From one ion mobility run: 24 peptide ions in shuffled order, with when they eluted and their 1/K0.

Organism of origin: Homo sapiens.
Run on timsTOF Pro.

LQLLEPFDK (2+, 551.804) RT 67.6 min; 1/K0 = 0.886
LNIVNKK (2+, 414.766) RT 11.3 min; 1/K0 = 0.785
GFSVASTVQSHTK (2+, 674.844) RT 32.4 min; 1/K0 = 1.020
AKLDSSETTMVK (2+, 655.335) RT 25.4 min; 1/K0 = 0.962
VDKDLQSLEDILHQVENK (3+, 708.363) RT 78.6 min; 1/K0 = 0.955
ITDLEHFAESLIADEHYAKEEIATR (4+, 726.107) RT 86.9 min; 1/K0 = 0.964
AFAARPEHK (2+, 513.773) RT 0.4 min; 1/K0 = 0.850
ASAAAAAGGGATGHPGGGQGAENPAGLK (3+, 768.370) RT 28.7 min; 1/K0 = 0.995
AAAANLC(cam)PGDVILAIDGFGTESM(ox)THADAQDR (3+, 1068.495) RT 89.5 min; 1/K0 = 1.264
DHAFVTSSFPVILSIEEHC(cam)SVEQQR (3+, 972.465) RT 80.6 min; 1/K0 = 1.107
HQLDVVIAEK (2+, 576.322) RT 35.0 min; 1/K0 = 0.917
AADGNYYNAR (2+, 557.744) RT 20.1 min; 1/K0 = 0.906
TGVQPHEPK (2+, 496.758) RT 8.6 min; 1/K0 = 0.826
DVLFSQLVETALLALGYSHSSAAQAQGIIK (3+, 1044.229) RT 114.3 min; 1/K0 = 1.230
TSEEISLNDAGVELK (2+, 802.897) RT 58.7 min; 1/K0 = 1.062
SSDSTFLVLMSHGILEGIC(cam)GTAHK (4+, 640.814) RT 91.9 min; 1/K0 = 0.919
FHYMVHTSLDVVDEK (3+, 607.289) RT 49.5 min; 1/K0 = 0.820
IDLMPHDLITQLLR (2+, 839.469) RT 97.9 min; 1/K0 = 1.114
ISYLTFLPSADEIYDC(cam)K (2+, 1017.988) RT 90.8 min; 1/K0 = 1.217
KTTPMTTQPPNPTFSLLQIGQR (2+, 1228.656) RT 71.1 min; 1/K0 = 1.316
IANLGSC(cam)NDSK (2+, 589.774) RT 21.3 min; 1/K0 = 0.899
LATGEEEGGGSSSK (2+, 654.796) RT 13.2 min; 1/K0 = 0.911
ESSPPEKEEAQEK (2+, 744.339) RT 11.3 min; 1/K0 = 0.975
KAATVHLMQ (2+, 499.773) RT 21.7 min; 1/K0 = 0.846